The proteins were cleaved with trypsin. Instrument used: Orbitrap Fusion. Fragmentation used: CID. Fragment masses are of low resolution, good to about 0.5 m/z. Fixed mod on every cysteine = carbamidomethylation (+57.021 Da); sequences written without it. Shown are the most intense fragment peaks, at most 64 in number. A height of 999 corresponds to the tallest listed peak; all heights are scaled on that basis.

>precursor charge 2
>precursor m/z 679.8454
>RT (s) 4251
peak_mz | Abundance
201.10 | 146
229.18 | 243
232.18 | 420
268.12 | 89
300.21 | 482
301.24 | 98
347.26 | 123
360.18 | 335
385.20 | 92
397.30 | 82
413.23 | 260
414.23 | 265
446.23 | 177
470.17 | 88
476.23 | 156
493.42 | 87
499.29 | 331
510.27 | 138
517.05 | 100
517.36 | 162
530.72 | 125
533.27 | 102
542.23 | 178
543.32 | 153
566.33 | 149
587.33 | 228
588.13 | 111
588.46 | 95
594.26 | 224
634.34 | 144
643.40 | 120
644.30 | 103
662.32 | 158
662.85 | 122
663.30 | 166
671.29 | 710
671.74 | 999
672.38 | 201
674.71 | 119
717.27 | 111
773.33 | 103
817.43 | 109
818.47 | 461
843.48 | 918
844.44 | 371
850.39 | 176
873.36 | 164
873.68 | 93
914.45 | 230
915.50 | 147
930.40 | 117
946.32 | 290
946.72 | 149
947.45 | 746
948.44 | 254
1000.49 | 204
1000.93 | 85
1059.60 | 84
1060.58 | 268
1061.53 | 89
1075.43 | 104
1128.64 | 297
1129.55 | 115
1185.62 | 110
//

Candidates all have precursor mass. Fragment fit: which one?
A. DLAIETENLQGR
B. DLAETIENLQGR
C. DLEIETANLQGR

A, namely DLAIETENLQGR. Matched b and y ion counts: 12 for A, 9 for B and 4 for C.

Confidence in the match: 99%
What each peak is:
232.18: y2
360.18: y3
587.33: y5
817.43: y7
946.32: y8
1059.60: y9
229.18: b2
300.21: b3
413.23: b4
542.23: b5
643.40: b6
201.10: a2
385.20: a4
671.74: precursor-NH3 2+